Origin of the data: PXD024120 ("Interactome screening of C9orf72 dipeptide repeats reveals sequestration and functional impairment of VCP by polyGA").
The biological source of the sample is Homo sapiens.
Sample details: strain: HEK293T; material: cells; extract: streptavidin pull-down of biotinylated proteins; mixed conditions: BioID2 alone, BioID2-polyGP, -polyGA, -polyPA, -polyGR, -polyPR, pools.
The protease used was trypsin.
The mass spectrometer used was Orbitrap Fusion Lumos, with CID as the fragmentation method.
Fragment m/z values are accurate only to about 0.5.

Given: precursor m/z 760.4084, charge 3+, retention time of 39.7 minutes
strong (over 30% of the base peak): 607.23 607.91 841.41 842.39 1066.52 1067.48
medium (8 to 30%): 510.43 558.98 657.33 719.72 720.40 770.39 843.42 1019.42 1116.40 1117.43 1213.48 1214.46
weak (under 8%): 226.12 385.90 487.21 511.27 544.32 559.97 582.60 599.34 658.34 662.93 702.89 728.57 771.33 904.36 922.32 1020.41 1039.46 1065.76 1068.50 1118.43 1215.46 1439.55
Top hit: [TMT6plex]-GAEGILAPQPPPPQQHQER (confidence 0.99)
PTMs: a TMT 6/10/11-plex tag on the N-terminus; Molecular formula: C97[13C]4H160N29[15N]O30; Calculated mass: 2278.2021 Da; Precursor error: +0.5 ppm; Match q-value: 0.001; Neutral mass: 2278.203 Da; Stretches of unproven order: G1-E3, P8-Q9, P13-R19
Annotated peaks:
* 487.21 = b(3)
* 510.43 = y(8)++
* 544.32 = b(4)
* 558.98 = y(9)++
* 607.23 = y(10)++
* 657.33 = b(5)
* 658.34 = b(5) iso1
* 719.72 = y(12)++
* 770.39 = b(6)
* 771.33 = b(6) iso1
* 841.41 = b(7)
* 842.39 = b(7) iso1
* 904.36 = y(7)-H2O
* 922.32 = y(7)
* 1019.42 = y(8)
* 1020.41 = y(8) iso1
* 1066.52 = b(9)
* 1067.48 = b(9) iso1
* 1116.40 = y(9)
* 1213.48 = y(10)